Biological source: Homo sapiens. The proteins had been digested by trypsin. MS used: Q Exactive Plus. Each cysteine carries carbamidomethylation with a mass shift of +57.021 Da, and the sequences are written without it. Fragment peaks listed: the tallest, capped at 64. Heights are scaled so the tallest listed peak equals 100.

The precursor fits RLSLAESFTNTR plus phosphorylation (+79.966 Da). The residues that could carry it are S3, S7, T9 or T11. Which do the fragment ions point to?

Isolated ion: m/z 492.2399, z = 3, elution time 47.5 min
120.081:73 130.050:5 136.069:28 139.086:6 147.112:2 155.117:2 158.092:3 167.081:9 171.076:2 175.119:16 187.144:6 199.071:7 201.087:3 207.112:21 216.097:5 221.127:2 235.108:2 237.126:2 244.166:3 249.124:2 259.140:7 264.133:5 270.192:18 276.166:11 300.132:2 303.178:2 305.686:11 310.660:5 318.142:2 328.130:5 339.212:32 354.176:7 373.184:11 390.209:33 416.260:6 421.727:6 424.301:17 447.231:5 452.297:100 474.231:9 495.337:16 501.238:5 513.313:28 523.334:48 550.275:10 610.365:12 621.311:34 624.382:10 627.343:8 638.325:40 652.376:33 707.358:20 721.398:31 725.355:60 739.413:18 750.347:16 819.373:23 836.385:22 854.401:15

A modification at S3 accounts for y6 at 725.355, b6 at 750.347 and y7 at 854.401, whereas one at S7 does not. The assignment to S3 agrees with b5 at 621.311, y5 at 638.325 and y6 at 725.355, while the assignment to T9 does not. Supporting ion data: b5 at 621.311, y5 at 638.325 and y6 at 725.355. Fit: S3, not T11. With the modification at S3, the peptide reads RLS[Phospho]LAESFTNTR.

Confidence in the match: 0.99
Fragment ions:
* 452.297 = b4-H3PO4
* 120.081 = imm F
* 725.355 = y6
* 523.334 = b5-H3PO4
* 638.325 = y5
* 621.311 = b5
* 390.209 = y3
* 652.376 = b6-H3PO4
* 339.212 = b3-H3PO4
* 819.373 = b7-H2O
* 836.385 = y7-H2O
* 207.112 = int(SF-CO)
* 739.413 = b7-H3PO4
* 270.192 = b2
* 175.119 = y1
* 750.347 = b6
* 854.401 = y7
* 373.184 = y3-NH3
* 276.166 = y2
* 550.275 = b4
* 474.231 = y4-NH3
* 354.176 = y6-H2O²⁺
* 259.140 = y2-NH3
* 216.097 = int(TN)
* 310.660 = y5-H2O²⁺
* 158.092 = y1-NH3
* 201.087 = int(AE)
* 221.127 = int(FT-CO)
* 235.108 = int(SF)
* 237.126 = y4-H2O²⁺
* 249.124 = int(FT)